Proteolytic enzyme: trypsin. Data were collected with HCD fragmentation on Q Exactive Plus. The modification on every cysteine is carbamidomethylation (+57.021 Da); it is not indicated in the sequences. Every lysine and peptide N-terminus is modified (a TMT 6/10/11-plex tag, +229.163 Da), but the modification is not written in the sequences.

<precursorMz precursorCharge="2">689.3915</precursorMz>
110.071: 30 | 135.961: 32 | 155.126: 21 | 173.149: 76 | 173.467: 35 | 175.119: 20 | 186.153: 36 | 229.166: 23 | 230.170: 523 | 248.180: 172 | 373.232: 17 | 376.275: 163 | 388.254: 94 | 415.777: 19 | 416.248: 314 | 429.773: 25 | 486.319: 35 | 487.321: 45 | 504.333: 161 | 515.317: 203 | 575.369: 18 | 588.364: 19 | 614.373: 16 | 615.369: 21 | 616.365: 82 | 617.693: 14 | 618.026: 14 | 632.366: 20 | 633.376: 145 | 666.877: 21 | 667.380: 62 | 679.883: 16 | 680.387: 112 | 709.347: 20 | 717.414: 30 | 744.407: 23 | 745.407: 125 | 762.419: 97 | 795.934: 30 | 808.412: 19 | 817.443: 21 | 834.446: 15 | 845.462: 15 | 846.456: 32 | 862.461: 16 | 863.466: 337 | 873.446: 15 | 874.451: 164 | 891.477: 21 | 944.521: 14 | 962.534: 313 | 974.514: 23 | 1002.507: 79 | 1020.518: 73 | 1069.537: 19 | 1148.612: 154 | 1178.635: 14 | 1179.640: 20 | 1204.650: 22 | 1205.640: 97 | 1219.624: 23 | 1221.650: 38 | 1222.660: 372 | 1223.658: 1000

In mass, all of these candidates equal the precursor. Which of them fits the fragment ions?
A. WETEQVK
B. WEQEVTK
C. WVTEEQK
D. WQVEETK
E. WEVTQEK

The answer is C. b and y ions matched: 4 for A, 4 for B, 12 for C, 4 for D and 6 for E.

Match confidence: confident
Fragment assignments:
230.170  whole tag
376.275  y1
388.254  a1
416.248  b1
487.321  a2
504.333  y2
515.317  b2
588.364  a3
615.369  y3-H2O
616.365  b3
633.376  y3
680.387  precursor-H2O²⁺
717.414  a4
744.407  y4-H2O
745.407  b4
762.419  y4
845.462  y5-H2O
846.456  a5
863.466  y5
874.451  b5
944.521  y6-H2O
962.534  y6
974.514  a6
1002.507  b6